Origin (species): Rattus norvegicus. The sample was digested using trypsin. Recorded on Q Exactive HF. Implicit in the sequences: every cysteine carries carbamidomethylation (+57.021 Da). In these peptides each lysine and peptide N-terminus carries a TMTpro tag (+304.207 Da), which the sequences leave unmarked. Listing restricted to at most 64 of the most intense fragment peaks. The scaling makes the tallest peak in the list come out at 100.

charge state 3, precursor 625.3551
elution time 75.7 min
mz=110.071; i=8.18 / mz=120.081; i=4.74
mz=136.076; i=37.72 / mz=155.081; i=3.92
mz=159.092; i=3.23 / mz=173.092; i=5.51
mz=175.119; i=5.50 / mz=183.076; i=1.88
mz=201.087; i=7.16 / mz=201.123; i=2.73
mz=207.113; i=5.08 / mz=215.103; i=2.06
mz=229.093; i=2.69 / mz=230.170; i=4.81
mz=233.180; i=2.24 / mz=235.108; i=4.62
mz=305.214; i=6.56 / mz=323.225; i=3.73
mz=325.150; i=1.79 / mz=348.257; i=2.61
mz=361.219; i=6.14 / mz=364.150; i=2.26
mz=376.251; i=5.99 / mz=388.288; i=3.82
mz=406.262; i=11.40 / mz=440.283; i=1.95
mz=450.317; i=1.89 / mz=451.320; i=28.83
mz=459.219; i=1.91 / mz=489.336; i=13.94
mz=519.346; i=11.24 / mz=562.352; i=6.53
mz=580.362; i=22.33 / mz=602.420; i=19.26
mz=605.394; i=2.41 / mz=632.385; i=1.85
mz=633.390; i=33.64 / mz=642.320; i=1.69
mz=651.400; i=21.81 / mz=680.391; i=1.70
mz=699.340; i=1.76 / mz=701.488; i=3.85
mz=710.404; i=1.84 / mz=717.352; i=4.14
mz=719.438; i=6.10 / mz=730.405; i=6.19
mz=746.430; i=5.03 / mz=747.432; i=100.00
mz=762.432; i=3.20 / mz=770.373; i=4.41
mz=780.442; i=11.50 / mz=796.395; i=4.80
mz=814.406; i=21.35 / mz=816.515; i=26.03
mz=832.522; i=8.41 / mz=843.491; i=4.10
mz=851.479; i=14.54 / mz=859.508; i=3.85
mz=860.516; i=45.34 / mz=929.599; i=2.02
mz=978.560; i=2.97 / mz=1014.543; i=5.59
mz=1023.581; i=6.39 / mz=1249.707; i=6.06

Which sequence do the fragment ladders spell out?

The precursor sits at m/z 625.3551 with charge 3+, so the neutral mass is 1873.043 Da.

y series | from C-terminus | start H2O + H+ (19.018):
y1 451.320: +432.302 = K(+304.21)
y2 580.362: +129.042 = E
y3 651.400: +71.038 = A
y4 780.442: +129.042 = E
y5 851.479: +71.037 = A
y6 1014.543: +163.064 = Y
From the final y ion to the full peptide (MH+): 859.51 = an unread stretch

b ladder, starting at 1.007 for a proton, read from the N-terminus:
b1 406.262: +405.255 = T with the terminal +304.21
b2 519.346: +113.084 = L/I
b3 633.390: +114.044 = N
b4 747.432: +114.042 = N
b5 860.516: +113.084 = L/I
b6 1023.581: +163.065 = Y

The spectrum matches TLNNLYAEAEK, whose calculated mass is 1873.044 Da. The mass differences alone cannot distinguish L from I.

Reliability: high
Matched peaks: 136.076 immonium Y; 173.092 int(AE-CO); 183.076 int(AE-H2O); 201.087 int(AE); 207.113 int(YA-CO); 229.093 int(NN); 235.108 int(YA); 305.214 cleaved tag; 364.150 int(YAE); 406.262 b1; 451.320 y1; 519.346 b2; 562.352 y2-H2O; 580.362 y2; 605.394 a3; 633.390 b3; 651.400 y3; 719.438 a4; 730.405 b4-NH3; 747.432 b4; 762.432 y4-H2O; 780.442 y4; 832.522 a5; 843.491 b5-NH3; 851.479 y5; 860.516 b5; 1014.543 y6; 1023.581 b6